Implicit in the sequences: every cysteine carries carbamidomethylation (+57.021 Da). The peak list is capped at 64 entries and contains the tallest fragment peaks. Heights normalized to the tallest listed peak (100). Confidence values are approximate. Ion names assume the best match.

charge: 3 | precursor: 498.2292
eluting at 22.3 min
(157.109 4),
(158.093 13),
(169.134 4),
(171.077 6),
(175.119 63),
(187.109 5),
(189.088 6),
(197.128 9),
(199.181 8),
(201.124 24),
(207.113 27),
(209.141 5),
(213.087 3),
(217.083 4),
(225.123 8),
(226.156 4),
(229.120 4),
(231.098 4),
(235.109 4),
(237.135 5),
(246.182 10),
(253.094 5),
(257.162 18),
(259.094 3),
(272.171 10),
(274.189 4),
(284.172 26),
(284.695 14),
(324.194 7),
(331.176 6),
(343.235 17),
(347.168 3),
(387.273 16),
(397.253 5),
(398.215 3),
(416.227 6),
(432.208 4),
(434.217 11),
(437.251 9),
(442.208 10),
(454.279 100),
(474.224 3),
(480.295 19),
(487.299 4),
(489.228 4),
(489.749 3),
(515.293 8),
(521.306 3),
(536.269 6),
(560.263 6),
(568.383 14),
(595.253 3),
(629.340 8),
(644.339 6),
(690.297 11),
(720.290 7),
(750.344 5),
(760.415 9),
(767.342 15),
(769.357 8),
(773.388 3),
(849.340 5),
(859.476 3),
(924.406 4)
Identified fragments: 157.109 (y1-H2O); 158.093 (y1-NH3); 175.119 (y1); 272.171 (y2); 398.215 (b4-H2O); 416.227 (b4); 432.208 (y3); 487.299 (a5); 515.293 (b5); 560.263 (y4); 644.339 (b6); 720.290 (y5); 773.388 (b7); 849.340 (y6)
Sequences that fit:
1. RATSVEECQCPR - 90%
Formula: C57H97N21O22S2 | Error: +6.6 ppm | Cleavages seen: 8 of 11 | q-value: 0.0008 | Source protein: Laminin subunit alpha (A0A8R2LYW9) | Position in protein: 1764-1775 | Species: Bombyx mori | Observed mass: 1491.666 Da | Residues the ladder does not order: R1-S4

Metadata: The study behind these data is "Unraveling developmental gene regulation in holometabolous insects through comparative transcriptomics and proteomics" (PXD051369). This one is from Bombyx mori. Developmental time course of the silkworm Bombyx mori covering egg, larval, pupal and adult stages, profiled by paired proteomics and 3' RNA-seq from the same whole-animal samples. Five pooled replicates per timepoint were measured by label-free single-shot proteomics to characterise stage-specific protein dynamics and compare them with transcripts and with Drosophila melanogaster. Recorded for this sample: material: whole animal; time: pupa, day 3 post-pupation; stage: pupa. The protease used was trypsin. Spectra were acquired by HCD fragmentation; the instrument was Orbitrap Exploris 480.